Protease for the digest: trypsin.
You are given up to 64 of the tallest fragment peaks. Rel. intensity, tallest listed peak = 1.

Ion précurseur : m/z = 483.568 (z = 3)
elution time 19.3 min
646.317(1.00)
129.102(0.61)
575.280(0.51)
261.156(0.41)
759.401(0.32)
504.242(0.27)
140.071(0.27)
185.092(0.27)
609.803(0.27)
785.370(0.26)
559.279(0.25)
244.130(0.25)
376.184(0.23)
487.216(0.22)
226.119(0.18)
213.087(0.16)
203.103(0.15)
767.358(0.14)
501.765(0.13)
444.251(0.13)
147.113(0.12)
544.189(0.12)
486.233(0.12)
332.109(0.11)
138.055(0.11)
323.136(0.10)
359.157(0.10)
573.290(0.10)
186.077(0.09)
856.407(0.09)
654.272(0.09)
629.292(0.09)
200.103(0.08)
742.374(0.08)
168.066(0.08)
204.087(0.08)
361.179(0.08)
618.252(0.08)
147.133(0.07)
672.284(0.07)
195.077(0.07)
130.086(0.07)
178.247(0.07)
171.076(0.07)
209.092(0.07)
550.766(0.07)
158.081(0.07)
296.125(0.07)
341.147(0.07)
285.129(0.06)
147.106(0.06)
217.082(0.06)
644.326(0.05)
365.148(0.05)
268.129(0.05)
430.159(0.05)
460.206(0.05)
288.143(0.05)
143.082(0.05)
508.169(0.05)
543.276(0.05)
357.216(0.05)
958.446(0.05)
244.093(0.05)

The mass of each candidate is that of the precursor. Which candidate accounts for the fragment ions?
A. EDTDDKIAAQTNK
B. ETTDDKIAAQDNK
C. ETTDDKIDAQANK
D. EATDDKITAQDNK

Select B (ETTDDKIAAQDNK). b and y ions with a match: 2 for A, 12 for B, 8 for C and 6 for D.

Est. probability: 99%
Labelled peaks:
129.102 y1-H2O
130.086 y1-NH3
143.082 AA internal
147.113 y1
200.103 AQ internal
203.103 a2
213.087 b2-H2O
217.082 TD internal
244.093 QD internal
244.130 y2-NH3
261.156 y2
288.143 y5²⁺
332.109 TDD internal
357.216 DKI internal
359.157 y3-NH3
376.184 y3
444.251 y8²⁺
460.206 TDDK internal
486.233 y4-H2O
487.216 y4-NH3
501.765 y9²⁺
504.242 y4
544.189 b5-H2O
550.766 y10-NH3²⁺
559.279 y10²⁺
575.280 y5
609.803 y11²⁺
629.292 y6-NH3
646.317 y6
672.284 b6-H2O
742.374 y7-NH3
759.401 y7
785.370 b7-H2O
856.407 b8-H2O